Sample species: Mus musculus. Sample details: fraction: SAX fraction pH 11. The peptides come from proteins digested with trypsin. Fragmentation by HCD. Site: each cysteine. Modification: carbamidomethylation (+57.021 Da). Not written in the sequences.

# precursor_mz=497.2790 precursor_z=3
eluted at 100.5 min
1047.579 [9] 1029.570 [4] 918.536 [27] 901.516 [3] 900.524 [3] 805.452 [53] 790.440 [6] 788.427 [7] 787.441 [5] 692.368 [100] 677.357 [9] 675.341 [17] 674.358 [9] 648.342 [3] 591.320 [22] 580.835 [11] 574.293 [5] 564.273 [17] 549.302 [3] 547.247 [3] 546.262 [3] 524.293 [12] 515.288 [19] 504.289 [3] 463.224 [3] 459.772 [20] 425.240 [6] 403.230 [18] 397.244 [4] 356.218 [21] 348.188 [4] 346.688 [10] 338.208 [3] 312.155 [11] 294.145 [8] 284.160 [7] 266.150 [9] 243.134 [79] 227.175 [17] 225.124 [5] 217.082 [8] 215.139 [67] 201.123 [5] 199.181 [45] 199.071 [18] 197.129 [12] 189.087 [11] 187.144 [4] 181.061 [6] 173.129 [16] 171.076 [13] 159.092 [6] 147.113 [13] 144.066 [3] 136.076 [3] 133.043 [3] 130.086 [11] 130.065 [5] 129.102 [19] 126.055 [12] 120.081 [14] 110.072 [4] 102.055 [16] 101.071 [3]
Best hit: ESILELITSRSNK
Chance of being right: 99%
Modified residues: none; Monoisotopic mass: 1488.8148 Da; Precursor mass error: +0.3 ppm; Intensity explained: 84%; Cleavages seen: 10 of 12; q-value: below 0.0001; Observed mass: 1488.815 Da
Assigned peaks:
| m/z | ion |
|---|---|
| 147.113 | y1+ +K |
| 348.188 | y3+ +SN |
| 504.289 | y4+ +R |
| 591.320 | y5+ +S |
| 692.368 | y6+ +T |
| 346.688 | y6++ |
| 805.452 | y7+ +I |
| 403.230 | y7++ |
| 918.536 | y8+ +L |
| 459.772 | y8++ |
| 1047.579 | y9+ +E |
| 524.293 | y9++ |
| 580.835 | y10++ +L |
| 217.082 | b2+ +ES |
| 129.102 | y1-H2O+ |
| 130.086 | y1-NH3+ |
| 574.293 | y5-NH3+ |
| 674.358 | y6-H2O+ |
| 675.341 | y6-NH3+ |
| 787.441 | y7-H2O+ |
| 788.427 | y7-NH3+ |
| 900.524 | y8-H2O+ |
| 901.516 | y8-NH3+ |
| 1029.570 | y9-H2O+ |
| 515.288 | y9-H2O++ |
| 199.071 | b2-H2O+ |
| 312.155 | b3-H2O+ |
| 425.240 | b4-H2O+ |
| 102.055 | a1+ |
| 189.087 | a2+ |
| 173.129 | internal-SI-CO |
| 187.144 | internal-IT-CO |
| 197.129 | internal-IT-H2O |
| 199.181 | internal-IL-CO |
| 201.123 | internal-SI |
| 215.139 | internal-IT |
| 225.124 | internal-LE-H2O |
| 227.175 | internal-IL |
| 243.134 | internal-LE |
| 338.208 | internal-ILE-H2O |
| 356.218 | internal-ILE |